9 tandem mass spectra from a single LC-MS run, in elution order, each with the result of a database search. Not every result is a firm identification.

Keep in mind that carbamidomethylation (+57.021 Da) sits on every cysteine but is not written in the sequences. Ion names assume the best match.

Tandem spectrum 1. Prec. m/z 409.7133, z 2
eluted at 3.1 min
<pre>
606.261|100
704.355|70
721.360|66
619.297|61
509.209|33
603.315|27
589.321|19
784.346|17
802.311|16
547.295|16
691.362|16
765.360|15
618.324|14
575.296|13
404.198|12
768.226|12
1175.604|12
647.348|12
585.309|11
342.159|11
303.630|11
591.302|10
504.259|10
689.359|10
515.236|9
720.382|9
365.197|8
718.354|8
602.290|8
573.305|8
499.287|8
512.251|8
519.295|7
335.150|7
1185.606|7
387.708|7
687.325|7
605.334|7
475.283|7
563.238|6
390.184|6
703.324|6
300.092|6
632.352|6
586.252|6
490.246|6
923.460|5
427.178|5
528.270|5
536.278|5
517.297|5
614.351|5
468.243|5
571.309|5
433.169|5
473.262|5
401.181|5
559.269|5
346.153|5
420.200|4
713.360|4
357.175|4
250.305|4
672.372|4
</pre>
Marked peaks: y2 +CR at 335.150; y4 +SS at 509.209; y5 +P at 606.261
ID: VLPSSCR (prob. 50%)

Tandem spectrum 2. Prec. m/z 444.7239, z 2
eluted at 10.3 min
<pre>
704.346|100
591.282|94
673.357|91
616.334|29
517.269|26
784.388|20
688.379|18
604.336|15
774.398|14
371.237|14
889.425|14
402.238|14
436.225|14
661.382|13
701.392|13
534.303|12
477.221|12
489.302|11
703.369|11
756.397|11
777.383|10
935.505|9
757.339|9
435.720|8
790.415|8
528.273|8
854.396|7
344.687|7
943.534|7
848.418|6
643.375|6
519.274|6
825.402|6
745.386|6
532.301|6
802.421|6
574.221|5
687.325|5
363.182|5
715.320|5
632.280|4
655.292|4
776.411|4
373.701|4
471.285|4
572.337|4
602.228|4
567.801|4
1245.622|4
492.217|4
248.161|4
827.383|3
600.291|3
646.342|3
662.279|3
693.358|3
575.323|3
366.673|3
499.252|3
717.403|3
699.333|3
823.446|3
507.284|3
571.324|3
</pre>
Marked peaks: y3 +LNR at 402.238; y4 +D at 517.269; y5 +V at 616.334; y6 +G at 673.357; y7 +T at 774.398; b6 at 600.291; y4-H2O at 499.252; y7-H2O at 756.397; precursor-H2O++ at 435.720
ID: NTGVDLNR (prob. 95%)
Elemental formula: C35H61N13O14
Error: -14.4 ppm

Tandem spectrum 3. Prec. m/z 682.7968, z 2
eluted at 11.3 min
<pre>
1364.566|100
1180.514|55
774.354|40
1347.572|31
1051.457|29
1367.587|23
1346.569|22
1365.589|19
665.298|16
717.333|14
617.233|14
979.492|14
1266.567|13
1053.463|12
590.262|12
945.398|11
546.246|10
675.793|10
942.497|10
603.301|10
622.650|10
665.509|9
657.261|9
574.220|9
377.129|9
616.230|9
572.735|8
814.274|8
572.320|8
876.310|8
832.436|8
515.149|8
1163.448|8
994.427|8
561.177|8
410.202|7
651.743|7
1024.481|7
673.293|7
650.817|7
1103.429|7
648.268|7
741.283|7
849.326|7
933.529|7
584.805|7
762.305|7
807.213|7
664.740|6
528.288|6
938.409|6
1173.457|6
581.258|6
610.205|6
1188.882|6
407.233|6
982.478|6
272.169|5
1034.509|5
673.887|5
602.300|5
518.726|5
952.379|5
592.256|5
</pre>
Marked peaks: y5 at 602.300; y6 +D at 717.333; y7 +G at 774.354; y9 +GY at 994.427; y10 +G at 1051.457; y11++ +Q at 590.262; b7 at 648.268; y11-H2O++ at 581.258; b6-NH3 at 574.220; b12-NH3 at 1173.457
ID: GQQGGYGDMPAQR (prob. 90%)
Elemental formula: C55H85N19O20S
Error: -10.9 ppm

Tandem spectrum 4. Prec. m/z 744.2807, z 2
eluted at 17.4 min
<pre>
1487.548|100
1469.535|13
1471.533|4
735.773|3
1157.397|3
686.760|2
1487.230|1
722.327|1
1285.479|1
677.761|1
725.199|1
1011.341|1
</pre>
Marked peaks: no assignments
ID: none found

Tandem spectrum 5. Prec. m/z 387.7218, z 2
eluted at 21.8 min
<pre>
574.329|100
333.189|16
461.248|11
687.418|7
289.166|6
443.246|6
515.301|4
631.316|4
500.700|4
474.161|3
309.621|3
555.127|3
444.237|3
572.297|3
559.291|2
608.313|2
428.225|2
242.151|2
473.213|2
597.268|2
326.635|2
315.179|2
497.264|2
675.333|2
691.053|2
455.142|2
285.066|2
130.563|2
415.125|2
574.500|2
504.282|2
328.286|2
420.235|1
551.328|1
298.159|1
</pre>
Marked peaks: y2 +NR at 289.166; y4 +AT at 461.248; y5 +L at 574.329; y6 +L at 687.418
ID: SLLATNR (prob. 55%)

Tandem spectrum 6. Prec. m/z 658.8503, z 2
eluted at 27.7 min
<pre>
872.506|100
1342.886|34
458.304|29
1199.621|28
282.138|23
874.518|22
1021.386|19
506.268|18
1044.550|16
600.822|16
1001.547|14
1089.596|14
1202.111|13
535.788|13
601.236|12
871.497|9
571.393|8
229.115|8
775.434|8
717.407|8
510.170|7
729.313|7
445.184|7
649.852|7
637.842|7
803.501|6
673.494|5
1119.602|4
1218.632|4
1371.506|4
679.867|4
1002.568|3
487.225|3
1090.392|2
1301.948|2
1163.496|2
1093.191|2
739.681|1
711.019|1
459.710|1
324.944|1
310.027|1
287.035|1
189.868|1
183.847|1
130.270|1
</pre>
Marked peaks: y4 at 458.304; y8 at 872.506; y9 +E at 1001.547; b2 +VE at 229.115; b4 +SE at 445.184; y10-H2O++ at 535.788; y11-H2O at 1199.621
ID: VESEAETLAVLR (prob. 85%)
Elemental formula: C56H97N15O21
Error: -9.3 ppm

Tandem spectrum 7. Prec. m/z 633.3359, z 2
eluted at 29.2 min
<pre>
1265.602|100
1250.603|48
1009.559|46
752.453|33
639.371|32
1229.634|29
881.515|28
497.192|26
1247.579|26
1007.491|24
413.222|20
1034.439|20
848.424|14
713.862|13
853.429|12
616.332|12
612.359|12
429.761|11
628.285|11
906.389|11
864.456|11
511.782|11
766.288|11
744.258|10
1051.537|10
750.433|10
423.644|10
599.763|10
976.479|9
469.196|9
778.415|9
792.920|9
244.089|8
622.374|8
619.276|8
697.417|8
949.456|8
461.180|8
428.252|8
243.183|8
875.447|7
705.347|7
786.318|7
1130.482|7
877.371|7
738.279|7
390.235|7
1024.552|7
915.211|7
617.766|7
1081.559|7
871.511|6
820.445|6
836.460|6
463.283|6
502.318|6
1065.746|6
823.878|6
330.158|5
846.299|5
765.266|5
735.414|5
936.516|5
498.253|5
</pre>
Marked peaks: no assignments
ID: unknown

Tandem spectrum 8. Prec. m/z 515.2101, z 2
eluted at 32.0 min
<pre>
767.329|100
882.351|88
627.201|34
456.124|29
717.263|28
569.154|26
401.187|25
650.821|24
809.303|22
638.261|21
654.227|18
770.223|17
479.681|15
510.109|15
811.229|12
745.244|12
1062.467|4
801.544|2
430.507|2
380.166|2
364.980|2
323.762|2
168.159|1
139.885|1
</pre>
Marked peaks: y8 at 882.351
ID: FSGFDDEGR (prob. 30%)

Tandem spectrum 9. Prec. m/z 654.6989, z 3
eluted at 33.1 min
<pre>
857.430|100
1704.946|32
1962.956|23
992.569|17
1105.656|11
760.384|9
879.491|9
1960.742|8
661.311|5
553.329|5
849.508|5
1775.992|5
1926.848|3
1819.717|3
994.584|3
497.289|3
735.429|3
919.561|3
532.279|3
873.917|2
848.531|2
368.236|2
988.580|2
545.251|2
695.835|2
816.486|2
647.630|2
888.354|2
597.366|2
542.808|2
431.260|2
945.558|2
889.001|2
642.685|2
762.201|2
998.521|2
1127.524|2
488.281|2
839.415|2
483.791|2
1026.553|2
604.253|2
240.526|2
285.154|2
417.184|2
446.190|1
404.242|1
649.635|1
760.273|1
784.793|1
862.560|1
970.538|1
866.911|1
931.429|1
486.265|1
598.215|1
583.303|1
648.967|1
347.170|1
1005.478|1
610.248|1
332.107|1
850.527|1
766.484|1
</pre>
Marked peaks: no assignments
ID: no confident match

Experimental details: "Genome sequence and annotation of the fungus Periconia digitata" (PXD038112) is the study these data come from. Sample source (organism): Periconia digitata. Sample conditions: strain: Y3 (CNCM I-4278); material: mycelium. The protein sample was treated with trypsin for digestion. Measured on timsTOF Pro.